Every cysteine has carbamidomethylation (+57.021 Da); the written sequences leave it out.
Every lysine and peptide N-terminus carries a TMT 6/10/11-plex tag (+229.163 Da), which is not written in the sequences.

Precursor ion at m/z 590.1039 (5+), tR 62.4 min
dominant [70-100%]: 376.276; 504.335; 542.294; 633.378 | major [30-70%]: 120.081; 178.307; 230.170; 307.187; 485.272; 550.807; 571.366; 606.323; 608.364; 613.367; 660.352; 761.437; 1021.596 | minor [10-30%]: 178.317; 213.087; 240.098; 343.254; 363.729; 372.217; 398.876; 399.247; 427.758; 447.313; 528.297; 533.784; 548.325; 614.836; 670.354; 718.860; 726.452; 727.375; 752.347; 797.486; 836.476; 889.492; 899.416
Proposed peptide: VFHLAGN[Deamidated]NQQGGFGGSQQQQEQK
Est. probability: 0.85
Lower-ranked matches: VFHLAGNN[Deamidated]QQGGFGGSQQQQEQK, 0.10
These differ only in where the modification sits.
PTMs: deamidation on N7
Formula: C121[13C]8H198N36[15N]2O41
Calculated monoisotopic mass: 2945.4786 Da
Intensity explained: 66%
Backbone bonds with an ion: 14 of 22
Observed mass: 2945.483 Da
Marked peaks, assuming the first: 376.276 y1 +K | 504.335 y2 +Q | 633.378 y3 +E | 761.437 y4 +Q | 889.492 y5 +Q | 613.367 b3 +VFH | 307.187 b3++ | 726.452 b4 +L | 363.729 b4++ | 797.486 b5 +A | 399.247 b5++ | 427.758 b6++ +G | 485.272 b7++ +N[Deamidated] | 542.294 b8++ +N | 606.323 b9++ +Q | 670.354 b10++ +Q | 727.375 b12++ +GG | 372.217 y4-H2O++ | 533.784 b8-NH3++ | 718.860 b12-NH3++ | 120.081 Imm-F | 230.170 intact tag

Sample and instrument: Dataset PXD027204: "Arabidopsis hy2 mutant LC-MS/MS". Species sampled: Arabidopsis thaliana. Sample conditions: strain: Col-4; material: seedlings; genotype: wild type; medium: half-strength Murashige and Skoog, 1% sucrose, agar; fraction: 5. For digestion, trypsin was used. Instrument and fragmentation method: Orbitrap Fusion Lumos, HCD.